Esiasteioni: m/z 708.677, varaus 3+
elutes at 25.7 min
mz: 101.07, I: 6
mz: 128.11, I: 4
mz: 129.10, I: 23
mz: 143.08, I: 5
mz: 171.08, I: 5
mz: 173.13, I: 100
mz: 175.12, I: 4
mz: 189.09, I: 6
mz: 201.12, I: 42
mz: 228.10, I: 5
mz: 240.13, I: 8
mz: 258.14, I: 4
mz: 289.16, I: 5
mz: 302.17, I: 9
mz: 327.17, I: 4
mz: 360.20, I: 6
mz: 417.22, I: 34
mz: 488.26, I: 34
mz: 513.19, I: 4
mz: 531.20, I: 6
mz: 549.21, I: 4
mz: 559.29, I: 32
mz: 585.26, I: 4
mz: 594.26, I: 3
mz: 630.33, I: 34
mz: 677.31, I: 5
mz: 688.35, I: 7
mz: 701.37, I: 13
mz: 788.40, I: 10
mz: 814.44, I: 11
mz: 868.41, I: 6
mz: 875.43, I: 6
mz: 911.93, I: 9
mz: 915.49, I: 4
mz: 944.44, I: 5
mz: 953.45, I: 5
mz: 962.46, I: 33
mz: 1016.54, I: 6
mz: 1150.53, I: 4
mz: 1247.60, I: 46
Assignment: TVTSGSSEKPSTSSSAAAAGAGGR, confident
Modified residues: none
Chemical formula: C83H142N28O37
Calculated mass: 2123.0091 Da
Matched intensity: 83%
Bond coverage: 16 of 23
Source protein: LD06557p (mip40, Q7K159)
Position in protein: 69-92
Neutral mass: 2123.009 Da
Residues whose order the peaks leave open: T1-V2, G5-E8, P10-T12
Annotated peaks: 175.12 [y1]; 289.16 [y3]; 360.20 [y4]; 417.22 [y5]; 488.26 [y6]; 559.29 [y7]; 630.33 [y8]; 701.37 [y9]; 788.40 [y10]; 875.43 [y11]; 962.46 [y12]; 1247.60 [y15]; 688.35 [y16^2]; 868.41 [y20^2]; 911.93 [y21^2]; 201.12 [b2]; 302.17 [b3]; 953.45 [y22-H2O^2]; 173.13 [a2]; 143.08 [AA internal]; 171.08 [TS-H2O internal]; 189.09 [TS internal]; 240.13 [EK-H2O internal]; 258.14 [EK internal]

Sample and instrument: Sample from Drosophila melanogaster. enzyme=trypsin. Instrument: Q Exactive (fragmentation by HCD).